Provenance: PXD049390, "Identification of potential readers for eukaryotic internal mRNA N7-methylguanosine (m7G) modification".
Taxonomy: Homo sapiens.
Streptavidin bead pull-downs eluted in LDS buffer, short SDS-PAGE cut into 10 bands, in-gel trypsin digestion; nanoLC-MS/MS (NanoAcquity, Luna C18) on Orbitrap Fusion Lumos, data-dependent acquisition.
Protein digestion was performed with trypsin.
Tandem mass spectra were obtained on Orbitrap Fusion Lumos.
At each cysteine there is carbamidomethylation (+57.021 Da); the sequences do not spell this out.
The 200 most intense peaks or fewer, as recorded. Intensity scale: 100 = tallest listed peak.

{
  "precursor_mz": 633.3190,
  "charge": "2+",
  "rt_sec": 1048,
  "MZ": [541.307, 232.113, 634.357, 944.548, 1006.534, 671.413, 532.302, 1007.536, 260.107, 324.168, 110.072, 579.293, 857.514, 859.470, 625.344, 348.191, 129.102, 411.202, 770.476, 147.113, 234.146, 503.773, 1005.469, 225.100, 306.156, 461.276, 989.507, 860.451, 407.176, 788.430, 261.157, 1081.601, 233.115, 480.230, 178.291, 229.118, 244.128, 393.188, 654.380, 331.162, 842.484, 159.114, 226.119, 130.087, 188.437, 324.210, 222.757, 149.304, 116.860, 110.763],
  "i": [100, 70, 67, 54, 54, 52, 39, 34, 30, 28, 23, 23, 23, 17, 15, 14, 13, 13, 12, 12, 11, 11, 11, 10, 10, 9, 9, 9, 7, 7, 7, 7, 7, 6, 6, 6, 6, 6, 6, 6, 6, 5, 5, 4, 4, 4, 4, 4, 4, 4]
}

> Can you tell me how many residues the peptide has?
10 residues in total.

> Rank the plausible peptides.
CVFALREENK
Chance of being right: 0.99

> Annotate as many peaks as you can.
147.11 -> y1+, 261.16 -> y2+, 788.43 -> y6+, 859.47 -> y7+, 1006.53 -> y8+, 503.77 -> y8++, 260.11 -> b2+, 407.18 -> b3+, 129.10 -> y1-H2O+, 130.09 -> y1-NH3+, 244.13 -> y2-NH3+, 989.51 -> y8-NH3+, 232.11 -> a2+, 233.12 -> a2+ isotope, 1007.54 -> y8+ isotope

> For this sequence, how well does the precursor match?
A theoretical m/z of 633.3190 puts the error at 0.0 ppm.

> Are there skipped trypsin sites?
1 in total, after R6.

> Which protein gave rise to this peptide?
Acetyl-CoA carboxylase 1 (ACACA, Q13085), residues 1009 to 1018.